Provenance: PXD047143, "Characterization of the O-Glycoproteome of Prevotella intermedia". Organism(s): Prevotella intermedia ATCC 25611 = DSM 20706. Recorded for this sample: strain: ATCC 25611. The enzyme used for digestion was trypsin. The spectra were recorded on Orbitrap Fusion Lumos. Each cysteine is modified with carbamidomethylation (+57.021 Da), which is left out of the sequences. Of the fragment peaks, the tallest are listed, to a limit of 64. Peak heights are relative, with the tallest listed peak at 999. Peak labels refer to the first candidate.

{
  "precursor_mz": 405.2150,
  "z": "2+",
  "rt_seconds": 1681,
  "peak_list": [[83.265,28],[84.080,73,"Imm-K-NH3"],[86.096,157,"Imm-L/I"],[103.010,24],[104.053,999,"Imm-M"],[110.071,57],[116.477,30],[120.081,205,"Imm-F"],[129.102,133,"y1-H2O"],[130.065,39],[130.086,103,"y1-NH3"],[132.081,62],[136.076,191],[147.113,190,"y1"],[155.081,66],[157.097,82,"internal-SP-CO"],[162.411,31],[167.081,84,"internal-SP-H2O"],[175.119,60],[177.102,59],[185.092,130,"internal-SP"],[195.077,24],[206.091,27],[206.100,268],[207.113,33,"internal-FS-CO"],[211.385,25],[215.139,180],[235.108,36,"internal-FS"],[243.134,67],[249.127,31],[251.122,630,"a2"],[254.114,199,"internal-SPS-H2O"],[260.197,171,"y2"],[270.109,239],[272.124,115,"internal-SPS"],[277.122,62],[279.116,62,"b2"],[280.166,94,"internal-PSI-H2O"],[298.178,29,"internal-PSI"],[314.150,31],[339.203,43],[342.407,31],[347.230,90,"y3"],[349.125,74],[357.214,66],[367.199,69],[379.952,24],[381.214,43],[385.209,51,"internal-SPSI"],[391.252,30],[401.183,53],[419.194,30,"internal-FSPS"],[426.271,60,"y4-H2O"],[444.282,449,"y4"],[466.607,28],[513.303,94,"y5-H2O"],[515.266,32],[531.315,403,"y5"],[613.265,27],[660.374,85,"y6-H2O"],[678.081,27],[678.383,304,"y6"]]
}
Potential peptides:
1. MFSPSIK: very high
Mods: none; Elemental formula: C37H60N8O10S; Monoisotopic mass: 808.4153 Da; Precursor error: +0.2 ppm; Intensity explained: 70%; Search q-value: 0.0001; Measured neutral mass: 808.415 Da; Order not shown by the fragments: none